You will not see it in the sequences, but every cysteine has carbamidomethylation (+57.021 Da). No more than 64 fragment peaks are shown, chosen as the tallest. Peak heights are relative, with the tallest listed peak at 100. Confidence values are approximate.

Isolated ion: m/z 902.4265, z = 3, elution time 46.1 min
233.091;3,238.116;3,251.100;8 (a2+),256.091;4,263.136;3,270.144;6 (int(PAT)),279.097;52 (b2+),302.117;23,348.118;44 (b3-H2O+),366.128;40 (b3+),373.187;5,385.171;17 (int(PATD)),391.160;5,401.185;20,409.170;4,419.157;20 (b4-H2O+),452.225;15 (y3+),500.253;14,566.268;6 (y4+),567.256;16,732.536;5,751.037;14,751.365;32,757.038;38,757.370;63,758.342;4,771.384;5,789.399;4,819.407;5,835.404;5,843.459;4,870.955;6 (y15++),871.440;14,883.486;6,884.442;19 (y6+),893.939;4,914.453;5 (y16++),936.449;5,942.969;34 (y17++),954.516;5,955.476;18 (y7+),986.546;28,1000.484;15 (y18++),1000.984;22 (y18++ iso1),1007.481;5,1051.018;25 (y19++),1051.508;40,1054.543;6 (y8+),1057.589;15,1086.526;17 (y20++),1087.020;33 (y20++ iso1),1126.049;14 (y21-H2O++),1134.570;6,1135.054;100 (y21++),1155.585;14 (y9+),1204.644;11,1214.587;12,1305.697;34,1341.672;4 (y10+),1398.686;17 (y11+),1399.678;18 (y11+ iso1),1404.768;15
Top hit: YDSAPATDGSGTALGWTVAW[+3.9949]KNNYR
Estimated confidence: very likely
Modifications: oxidation to kynurenine on W20 | Molecular formula: C119H173N33O40 | Backbone bonds with an ion: 17 of 24 | Source protein: Streptavidin (P22629) | Neutral mass: 2704.258 Da | Order not shown by the fragments: Y1-D2, G11-L14, W20-K21, N23-R25

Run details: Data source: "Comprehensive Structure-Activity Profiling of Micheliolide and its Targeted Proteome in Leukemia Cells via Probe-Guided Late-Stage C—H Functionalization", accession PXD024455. The material is from Homo sapiens. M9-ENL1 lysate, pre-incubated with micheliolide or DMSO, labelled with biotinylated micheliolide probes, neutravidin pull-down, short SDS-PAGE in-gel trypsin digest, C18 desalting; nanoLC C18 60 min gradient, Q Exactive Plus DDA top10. The digesting enzyme was trypsin. Measured on Q Exactive Plus (HCD).